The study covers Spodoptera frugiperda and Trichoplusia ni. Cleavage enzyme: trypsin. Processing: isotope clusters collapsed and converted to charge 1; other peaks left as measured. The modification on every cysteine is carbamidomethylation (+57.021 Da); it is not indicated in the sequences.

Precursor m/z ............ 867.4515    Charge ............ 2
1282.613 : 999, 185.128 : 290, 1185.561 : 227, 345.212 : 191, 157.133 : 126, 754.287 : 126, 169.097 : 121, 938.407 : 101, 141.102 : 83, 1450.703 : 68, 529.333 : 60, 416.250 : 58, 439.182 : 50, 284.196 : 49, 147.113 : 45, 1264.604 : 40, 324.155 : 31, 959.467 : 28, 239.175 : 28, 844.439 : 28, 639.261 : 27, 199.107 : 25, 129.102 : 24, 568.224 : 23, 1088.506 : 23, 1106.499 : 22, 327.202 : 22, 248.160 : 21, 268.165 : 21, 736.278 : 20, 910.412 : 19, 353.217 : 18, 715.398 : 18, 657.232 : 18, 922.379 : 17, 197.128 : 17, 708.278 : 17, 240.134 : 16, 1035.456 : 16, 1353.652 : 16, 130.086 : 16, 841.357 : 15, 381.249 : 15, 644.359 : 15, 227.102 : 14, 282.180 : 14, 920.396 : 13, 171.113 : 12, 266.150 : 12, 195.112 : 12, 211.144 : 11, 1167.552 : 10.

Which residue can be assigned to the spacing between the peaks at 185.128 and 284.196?
The gap amounts to 99.068; the matching residue is valine (V) at residue mass 99.068.

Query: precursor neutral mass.
The expression (m/z − 1.00728) × 2 evaluates to 1732.888 Da.

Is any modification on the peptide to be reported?
None to report.

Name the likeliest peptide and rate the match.
ALVPAPPEDEADIAPTK
Reliability: 0.99

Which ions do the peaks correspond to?
* 129.10 = y1-H2O
* 130.09 = y1-NH3
* 141.10 = internal PA-CO
* 147.11 = y1
* 157.13 = a2
* 169.10 = internal PA
* 171.11 = internal PT-CO
* 185.13 = b2
* 195.11 = internal PP
* 197.13 = internal VP
* 199.11 = internal PT
* 227.10 = internal PE
* 248.16 = y2
* 266.15 = internal PAP
* 268.17 = internal VPA
* 282.18 = internal IAP
* 284.20 = b3
* 324.16 = internal PPE
* 327.20 = y3-H2O
* 345.21 = y3
* 381.25 = b4
* 416.25 = y4
* 439.18 = internal PPED
* 529.33 = y5
* 568.22 = internal PPEDE
* 639.26 = internal PPEDEA
* 644.36 = y6
* 657.23 = internal PEDEAD
* 715.40 = y7
* 844.44 = y8
* 959.47 = y9
* 1088.51 = y10
* 1167.55 = y11-H2O
* 1185.56 = y11
* 1264.60 = y12-H2O
* 1282.61 = y12
* 1353.65 = y13
* 1450.70 = y14

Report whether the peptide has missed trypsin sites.
Missed sites: 0.